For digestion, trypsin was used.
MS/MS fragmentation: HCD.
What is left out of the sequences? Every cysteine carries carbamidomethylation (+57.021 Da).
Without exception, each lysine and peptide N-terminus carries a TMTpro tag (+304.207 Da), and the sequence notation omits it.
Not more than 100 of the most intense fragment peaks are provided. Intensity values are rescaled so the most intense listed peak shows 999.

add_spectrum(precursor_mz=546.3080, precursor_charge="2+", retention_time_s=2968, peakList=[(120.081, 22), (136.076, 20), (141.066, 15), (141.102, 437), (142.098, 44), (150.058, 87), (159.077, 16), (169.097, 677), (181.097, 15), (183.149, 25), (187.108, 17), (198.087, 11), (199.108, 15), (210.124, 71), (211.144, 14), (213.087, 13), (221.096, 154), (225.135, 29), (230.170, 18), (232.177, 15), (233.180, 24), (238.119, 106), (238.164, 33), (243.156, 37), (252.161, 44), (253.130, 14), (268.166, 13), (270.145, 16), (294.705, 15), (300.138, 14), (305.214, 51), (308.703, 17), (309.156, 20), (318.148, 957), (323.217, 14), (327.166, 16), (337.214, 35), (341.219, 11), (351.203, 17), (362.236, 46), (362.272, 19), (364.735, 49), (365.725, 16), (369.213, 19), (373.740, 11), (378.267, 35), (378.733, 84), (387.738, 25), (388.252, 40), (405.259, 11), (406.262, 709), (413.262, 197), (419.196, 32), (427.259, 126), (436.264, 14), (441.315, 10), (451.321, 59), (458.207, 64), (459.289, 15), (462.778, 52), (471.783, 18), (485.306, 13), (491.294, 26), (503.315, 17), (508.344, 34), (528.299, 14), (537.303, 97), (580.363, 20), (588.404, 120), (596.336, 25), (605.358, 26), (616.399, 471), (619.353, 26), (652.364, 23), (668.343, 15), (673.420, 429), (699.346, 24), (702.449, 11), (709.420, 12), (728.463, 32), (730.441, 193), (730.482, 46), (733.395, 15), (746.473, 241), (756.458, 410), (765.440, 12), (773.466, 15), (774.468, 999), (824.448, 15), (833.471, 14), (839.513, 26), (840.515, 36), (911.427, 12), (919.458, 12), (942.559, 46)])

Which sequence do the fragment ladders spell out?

A precursor at m/z 546.3080 with charge 2+ means a neutral mass of 1090.601 Da.

Beginning at water plus a proton (19.018), read the y ions from the C-terminus:
y1 150.058: +131.040 = M
y2 221.096: +71.038 = A
y3 318.148: +97.052 = P
y4 419.196: +101.048 = T
Final y -> MH+: 672.41 = a gap, not read here

We read the b series from the N-terminus, starting from a proton (1.007):
b1 406.262: +405.255 = T with the terminal +304.21
b2 503.315: +97.053 = P
b3 616.399: +113.084 = L/I
b4 673.420: +57.021 = G
b5 774.468: +101.048 = T
b7 942.559: +168.091 = a mass that would fit A + P
From the last b ion to the whole peptide (MH+, less water): 131.04 = M

TPIGTPAM matches; calculated mass 1090.602 Da. The mass differences alone cannot distinguish L from I.

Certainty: 0.99
Peaks accounted for: internal-GT-18 at 141.066 | internal-PA-28 at 141.102 | y1 at 150.058 | internal-GT at 159.077 | internal-PA at 169.097 | internal-TP-18 at 181.097 | internal-PI-28 at 183.149 | internal-TP at 199.108 | internal-PI at 211.144 | y2 at 221.096 | internal-PIG at 268.166 | internal-TPA at 270.145 | y3-18 at 300.138 | cleaved tag at 305.214 | y3 at 318.148 | internal-GTPA at 327.166 | internal-PIGT at 369.213 | a1 at 378.267 | b1 at 406.262 | y4 at 419.196 | y5-18 at 458.207 | b2-18 at 485.306 | b2 at 503.315 | parent-18^2 at 537.303 | a3 at 588.404 | b3 at 616.399 | y7-18 at 668.343 | b4 at 673.420 | a5 at 746.473 | b5-18 at 756.458 | b5 at 774.468 | b7 at 942.559